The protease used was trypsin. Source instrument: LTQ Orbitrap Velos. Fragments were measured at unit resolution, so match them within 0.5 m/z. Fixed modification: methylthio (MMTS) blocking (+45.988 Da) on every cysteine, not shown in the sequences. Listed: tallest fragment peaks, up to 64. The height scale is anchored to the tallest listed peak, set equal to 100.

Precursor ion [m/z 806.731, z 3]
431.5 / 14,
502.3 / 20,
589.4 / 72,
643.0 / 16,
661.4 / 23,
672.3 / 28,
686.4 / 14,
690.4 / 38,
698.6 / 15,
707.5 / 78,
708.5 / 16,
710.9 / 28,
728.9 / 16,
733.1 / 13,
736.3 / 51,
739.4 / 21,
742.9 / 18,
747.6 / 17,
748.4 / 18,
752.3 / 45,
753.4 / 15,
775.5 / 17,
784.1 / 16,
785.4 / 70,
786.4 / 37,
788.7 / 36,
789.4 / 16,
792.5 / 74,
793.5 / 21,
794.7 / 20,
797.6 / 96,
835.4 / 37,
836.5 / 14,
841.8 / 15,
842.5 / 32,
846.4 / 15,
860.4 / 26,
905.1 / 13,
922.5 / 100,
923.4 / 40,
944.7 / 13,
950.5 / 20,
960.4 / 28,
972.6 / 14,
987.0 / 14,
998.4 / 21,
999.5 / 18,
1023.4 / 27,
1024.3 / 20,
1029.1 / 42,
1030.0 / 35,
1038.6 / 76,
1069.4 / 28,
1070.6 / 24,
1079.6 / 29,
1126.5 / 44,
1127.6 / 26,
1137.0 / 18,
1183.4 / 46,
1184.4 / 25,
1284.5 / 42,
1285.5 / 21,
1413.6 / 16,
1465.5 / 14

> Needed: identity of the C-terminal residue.
Residue: lysine (K).

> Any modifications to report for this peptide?
Affirmative: oxidation on M18.

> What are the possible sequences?
NEVPPHVFAVSDGAYVNM(+15.99)LTNK, near certain

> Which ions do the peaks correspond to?
  589.4 b11^2
  710.9 b14^2
  736.3 y6
  792.5 b15^2
  835.4 y7
  836.5 y7 isotope
  841.8 b16^2
  972.6 b18^2
  998.4 y8
  1029.1 b19^2
  1038.6 y19^2
  1069.4 y9
  1126.5 y10
  1127.6 y10 isotope
  1137.0 b21^2

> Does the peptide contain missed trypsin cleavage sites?
Zero missed sites.

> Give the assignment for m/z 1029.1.
The signal at m/z 1029.1 is annotated b19^2: the first 19 residues (NEVPPHVFAVSDGAYVNML), charge 2+.

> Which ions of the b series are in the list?
b11, b14, b15, b16, b18, b19 and b21.

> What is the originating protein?
Myosin heavy chain, muscle (BEMITA_LOCUS1370, A0A9P0A0Z4), residues 150 to 171.